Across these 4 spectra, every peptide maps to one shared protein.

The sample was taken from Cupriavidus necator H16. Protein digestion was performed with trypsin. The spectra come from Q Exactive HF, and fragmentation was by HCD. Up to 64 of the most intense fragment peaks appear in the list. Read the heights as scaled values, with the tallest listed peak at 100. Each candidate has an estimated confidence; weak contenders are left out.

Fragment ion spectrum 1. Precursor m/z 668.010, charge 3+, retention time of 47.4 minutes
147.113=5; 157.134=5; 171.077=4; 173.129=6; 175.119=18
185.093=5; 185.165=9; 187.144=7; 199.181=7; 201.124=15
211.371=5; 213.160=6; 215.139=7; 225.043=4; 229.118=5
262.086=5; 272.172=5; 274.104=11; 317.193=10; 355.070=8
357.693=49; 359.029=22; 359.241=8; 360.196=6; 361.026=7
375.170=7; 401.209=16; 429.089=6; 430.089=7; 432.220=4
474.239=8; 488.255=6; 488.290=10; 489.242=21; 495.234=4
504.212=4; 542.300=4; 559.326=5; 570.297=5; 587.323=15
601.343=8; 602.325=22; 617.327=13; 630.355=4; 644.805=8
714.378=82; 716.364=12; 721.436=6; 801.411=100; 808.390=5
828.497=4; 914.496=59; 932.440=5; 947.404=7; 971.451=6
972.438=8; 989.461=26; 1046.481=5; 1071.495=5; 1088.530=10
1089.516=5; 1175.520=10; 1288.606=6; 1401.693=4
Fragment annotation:
y1	175.119
y3	359.241
y5	617.327
y6	714.378
y6(2+)	357.693
y7	801.411
y7(2+)	401.209
y8	914.496
b2	213.160
b3	360.196
b4	474.239
b5	587.323
b6	716.364
b8	932.440
b9	989.461
b10	1088.530
b5-17	570.297
b9-18	971.451
b9-17	972.438
b10-17	1071.495
a2	185.165
a5	559.326
int(IS-28)	173.129
int(SP)	185.093
int(IS)	201.124
int(M(+15.99)N)	262.086
int(TDG)	274.104
int(M(+15.99)NI)	375.170
int(M(+15.99)NIE)	504.212
Assignment: LVM(+15.99)NIETDGVISPEEAIR - high

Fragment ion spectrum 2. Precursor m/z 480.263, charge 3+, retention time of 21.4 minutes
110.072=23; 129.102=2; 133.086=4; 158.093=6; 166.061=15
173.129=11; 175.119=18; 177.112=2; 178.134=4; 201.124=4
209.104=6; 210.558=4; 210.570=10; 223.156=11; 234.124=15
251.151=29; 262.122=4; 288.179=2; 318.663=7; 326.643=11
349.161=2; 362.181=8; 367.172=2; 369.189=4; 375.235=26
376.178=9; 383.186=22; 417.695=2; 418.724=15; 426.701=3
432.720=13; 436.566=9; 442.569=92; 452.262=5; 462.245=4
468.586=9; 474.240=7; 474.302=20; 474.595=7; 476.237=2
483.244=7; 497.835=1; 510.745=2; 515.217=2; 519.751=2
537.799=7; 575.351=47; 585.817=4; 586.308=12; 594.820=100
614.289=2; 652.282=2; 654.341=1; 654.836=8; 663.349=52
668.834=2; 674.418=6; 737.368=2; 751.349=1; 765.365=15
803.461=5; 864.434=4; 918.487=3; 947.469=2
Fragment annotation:
y1	175.119
y3	375.235
y4	474.302
y5	575.351
y5(2+)	288.179
y6	674.418
y7	803.461
y8	918.487
y9(2+)	537.799
y10(2+)	594.820
y11(2+)	663.349
y11(3+)	442.569
b2	251.151
b5(2+)	318.663
b6	765.365
b6(2+)	383.186
b7	864.434
b7(2+)	432.720
b8(2+)	483.244
y1-17	158.093
y10-18(2+)	585.817
y10-17(2+)	586.308
y11-18(2+)	654.341
y11-17(2+)	654.836
b8-18	947.469
b8-18(2+)	474.240
a2	223.156
a6	737.368
int(VT-28)	173.129
int(VT)	201.124
int(NRDE)	515.217
imm H	110.072
Assignment: LHNRDEVTVSLR - high

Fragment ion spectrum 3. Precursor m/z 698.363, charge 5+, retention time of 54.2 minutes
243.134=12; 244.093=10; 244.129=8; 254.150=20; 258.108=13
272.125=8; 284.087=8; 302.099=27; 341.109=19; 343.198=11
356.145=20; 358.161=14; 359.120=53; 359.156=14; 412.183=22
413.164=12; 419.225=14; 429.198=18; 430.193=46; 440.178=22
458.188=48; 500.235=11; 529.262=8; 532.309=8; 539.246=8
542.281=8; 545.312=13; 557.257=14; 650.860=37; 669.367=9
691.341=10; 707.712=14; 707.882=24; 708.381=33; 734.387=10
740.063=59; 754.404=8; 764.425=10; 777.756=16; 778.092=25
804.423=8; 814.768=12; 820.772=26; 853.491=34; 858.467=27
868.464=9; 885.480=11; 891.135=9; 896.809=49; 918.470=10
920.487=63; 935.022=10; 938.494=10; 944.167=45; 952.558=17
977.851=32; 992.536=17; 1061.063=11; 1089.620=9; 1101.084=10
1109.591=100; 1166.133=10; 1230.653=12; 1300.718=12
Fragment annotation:
y5	419.225
y6	532.309
y7	669.367
y9	853.491
y10	952.558
y11	1089.620
y11(2+)	545.312
y13	1300.718
y13(2+)	650.860
y14(2+)	707.882
y15(2+)	764.425
y17(2+)	885.480
y18(2+)	935.022
y19(2+)	992.536
y20(2+)	1061.063
y20(3+)	707.712
y21(2+)	1109.591
y21(3+)	740.063
y22(2+)	1166.133
y22(3+)	777.756
y23(2+)	1230.653
y23(3+)	820.772
y24(3+)	858.467
y25(3+)	896.809
y26(3+)	920.487
y27(3+)	944.167
y28(3+)	977.851
b3	302.099
b4	359.120
b5	458.188
b6	557.257
y3-17	244.129
y21-17(2+)	1101.084
b3-18	284.087
b4-18	341.109
b5-18	440.178
b6-18	539.246
a5	430.193
a6	529.262
int(IE)	243.134
int(GEG)	244.093
int(AAD)	258.108
int(VTAA)	343.198
int(DIE)	358.161
int(TAAD)	359.156
int(ADIE)	429.198
int(PHDVEI)	691.341
y14(2+) M+1	708.381
y22(3+) M+1	778.092
Assignment: DGEGVVTAADIELPHDVEIINPNHVIAHLSAGGK - high

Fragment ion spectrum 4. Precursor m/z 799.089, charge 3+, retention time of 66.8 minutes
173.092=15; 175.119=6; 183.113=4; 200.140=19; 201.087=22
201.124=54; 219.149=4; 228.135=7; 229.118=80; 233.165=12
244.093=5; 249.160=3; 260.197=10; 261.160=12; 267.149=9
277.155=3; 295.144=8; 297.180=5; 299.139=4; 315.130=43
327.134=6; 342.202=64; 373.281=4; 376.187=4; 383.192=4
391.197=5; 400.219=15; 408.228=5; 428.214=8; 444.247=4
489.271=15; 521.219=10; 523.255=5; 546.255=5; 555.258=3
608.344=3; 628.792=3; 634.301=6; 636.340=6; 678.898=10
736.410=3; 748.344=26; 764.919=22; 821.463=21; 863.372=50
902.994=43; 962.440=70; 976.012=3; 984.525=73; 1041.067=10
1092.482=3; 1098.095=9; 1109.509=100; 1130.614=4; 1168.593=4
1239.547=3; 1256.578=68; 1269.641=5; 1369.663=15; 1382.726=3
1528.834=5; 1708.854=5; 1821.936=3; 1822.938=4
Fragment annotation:
y2	260.197
y3	373.281
y9	1130.614
y11(2+)	678.898
y12(2+)	736.410
y13	1528.834
y13(2+)	764.919
y14(2+)	821.463
y15(2+)	902.994
y16(2+)	984.525
y17(2+)	1041.067
y18(2+)	1098.095
b2	201.087
b3	315.130
b4	428.214
y16-17(2+)	976.012
a2	173.092
a4	400.219
int(DLI)	342.202
int(NIY)	391.197
Assignment: AENIYYIGDLIQRTENELLK - high

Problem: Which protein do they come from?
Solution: DNA-directed RNA polymerase subunit alpha (rpoA, Q0K645).

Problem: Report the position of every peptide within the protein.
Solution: LHNRDEVTVSLR (89-100), DGEGVVTAADIELPHDVEIINPNHVIAHLSAGGK (102-135), LVMNIETDGVISPEEAIR (197-214), AENIYYIGDLIQRTENELLK (270-289).

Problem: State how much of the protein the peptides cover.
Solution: That is 84 of 326 residues, so 26%.